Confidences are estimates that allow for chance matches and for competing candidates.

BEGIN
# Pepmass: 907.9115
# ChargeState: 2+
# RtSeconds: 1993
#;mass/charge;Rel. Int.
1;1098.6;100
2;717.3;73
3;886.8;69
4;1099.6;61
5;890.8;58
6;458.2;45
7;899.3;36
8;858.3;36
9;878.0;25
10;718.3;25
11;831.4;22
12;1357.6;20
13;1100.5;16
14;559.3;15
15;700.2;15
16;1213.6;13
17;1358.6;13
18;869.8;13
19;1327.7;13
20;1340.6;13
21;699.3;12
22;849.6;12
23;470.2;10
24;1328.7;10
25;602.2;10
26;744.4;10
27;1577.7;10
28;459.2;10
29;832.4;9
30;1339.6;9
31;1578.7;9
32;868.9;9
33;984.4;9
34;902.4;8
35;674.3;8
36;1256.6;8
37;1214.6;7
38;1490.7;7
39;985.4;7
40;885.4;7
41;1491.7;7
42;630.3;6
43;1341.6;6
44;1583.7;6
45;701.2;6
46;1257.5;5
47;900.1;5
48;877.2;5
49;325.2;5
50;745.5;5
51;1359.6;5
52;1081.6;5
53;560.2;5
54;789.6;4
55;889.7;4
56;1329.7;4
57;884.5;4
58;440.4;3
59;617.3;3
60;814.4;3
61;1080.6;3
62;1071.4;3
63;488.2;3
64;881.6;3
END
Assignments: y4 = 458.2, y5 +T = 559.3, y6 +A = 630.3, y7 +N = 744.4, y8 +S = 831.4, y9 +A = 902.4, y11 +PV = 1098.6, y12 +D = 1213.6, y13 +N = 1327.7, y14 +Y = 1490.7, y15 +S = 1577.7, y15^2+ = 789.6, y16^2+ +H = 858.3, b3 +[+43.0058]-GHS = 325.2, b4 +Y = 488.2, b5 +N = 602.2, b6 +D = 717.3, b9 +PVA = 984.4, b10 +S = 1071.4, b12 +NA = 1256.6, b13 +T = 1357.6, b15 +PE = 1583.7, y4-H2O = 440.4, y9-H2O = 884.5, y11-H2O = 1080.6, y11-NH3 = 1081.6, b4-H2O = 470.2, b6-H2O = 699.3, b6-NH3 = 700.2, b13-H2O = 1339.6, b13-NH3 = 1340.6, precursor-H2O^2+ = 899.3, y4 isotope = 459.2, y5 isotope = 560.2, b6-NH3 isotope = 701.2, b6 isotope = 718.3, y7 isotope = 745.5, y8 isotope = 832.4, y11 isotope = 1099.6, y12 isotope = 1214.6, b12 isotope = 1257.5, y13 isotope = 1328.7, b13-NH3 isotope = 1341.6, b13 isotope = 1358.6, y14 isotope = 1491.7, y15 isotope = 1578.7
Possible identities: {"[+43.0058]-GHSYNDPVASNATPEGR": 0.85}
Modifications: carbamylation on the N-terminus | Formula: C74H111N25O29 | Monoisotopic mass: 1813.7980 Da | Error: +5.8 ppm | Explained intensity: 74% | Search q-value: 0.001 | Measured neutral mass: 1813.808 Da

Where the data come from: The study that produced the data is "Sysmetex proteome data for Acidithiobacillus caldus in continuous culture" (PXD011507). Origin (species): Acidithiobacillus caldus. Reference proteome of the acidophilic sulfur-oxidising bacterium Acidithiobacillus caldus grown axenically in continuous culture, part of a biomining project studying planktonic and biofilm cells of single and mixed acidophile cultures on chalcopyrite. Sample conditions: strain: DSM 8584; genome: GCF_000175575.2; setting: axenic continuous culture, 38 °C; medium: Mackintosh basal salt medium with 5 mM potassium tetrathionate, pH 2.0. Proteins were subjected to digestion with trypsin. How were the spectra acquired? On LTQ Orbitrap Elite, using CID. The fragment scans are low resolution (about ±0.5 m/z).